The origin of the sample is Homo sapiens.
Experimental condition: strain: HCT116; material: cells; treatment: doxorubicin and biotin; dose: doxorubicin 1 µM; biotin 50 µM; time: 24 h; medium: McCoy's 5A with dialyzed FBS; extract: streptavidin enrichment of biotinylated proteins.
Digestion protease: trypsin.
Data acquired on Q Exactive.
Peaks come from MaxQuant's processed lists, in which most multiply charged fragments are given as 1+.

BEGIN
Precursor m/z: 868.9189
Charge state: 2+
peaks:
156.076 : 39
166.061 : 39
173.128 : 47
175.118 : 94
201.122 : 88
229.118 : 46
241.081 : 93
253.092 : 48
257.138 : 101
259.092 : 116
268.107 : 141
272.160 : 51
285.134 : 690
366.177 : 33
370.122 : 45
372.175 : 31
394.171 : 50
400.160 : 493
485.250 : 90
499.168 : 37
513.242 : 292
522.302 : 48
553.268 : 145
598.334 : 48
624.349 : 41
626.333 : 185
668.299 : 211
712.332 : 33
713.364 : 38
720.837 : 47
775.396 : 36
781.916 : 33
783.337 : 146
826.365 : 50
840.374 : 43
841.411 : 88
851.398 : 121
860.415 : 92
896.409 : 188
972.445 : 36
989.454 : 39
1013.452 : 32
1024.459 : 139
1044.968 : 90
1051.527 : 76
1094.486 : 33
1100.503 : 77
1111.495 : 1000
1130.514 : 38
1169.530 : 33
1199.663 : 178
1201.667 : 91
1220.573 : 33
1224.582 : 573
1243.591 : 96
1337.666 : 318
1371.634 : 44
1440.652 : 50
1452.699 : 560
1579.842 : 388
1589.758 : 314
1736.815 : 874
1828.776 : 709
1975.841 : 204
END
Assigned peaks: 175.118 -> y1 +R, 553.268 -> y4 +QYS, 668.299 -> y5 +D, 783.337 -> y6 +D, 896.409 -> y7 +L, 1024.459 -> y8 +Q, 1111.495 -> y9 +S, 1224.582 -> y10 +L, 1337.666 -> y11 +L, 1452.699 -> y12 +D, 1589.758 -> y13 +H, 285.134 -> b2 +FH, 400.160 -> b3 +D, 513.242 -> b4 +L, 626.333 -> b5 +L, 713.364 -> b6 +S, 841.411 -> b7 +Q, 1094.486 -> y9-NH3, 1051.527 -> b9-H2O, 257.138 -> a2, 485.250 -> a4, 598.334 -> a5, 860.415 -> precursor-NH3 2+, 1736.815 -> precursor, 173.128 -> LS-CO internal, 201.122 -> LS internal, 229.118 -> DL internal, 253.092 -> HD internal, 366.177 -> HDL internal
Assignment: FHDLLSQLDDQYSR (99%)
PTMs: none | Calculated monoisotopic mass: 1735.8166 Da | Mass error: +3.8 ppm | Explained intensity: 69% | Cleavages seen: 11 of 13 | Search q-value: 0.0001 | From protein: Signal transducer and activator of transcription 1-alpha/beta (STAT1, P42224) | Taxon: Homo sapiens | Residues whose order the peaks leave open: Q11-S13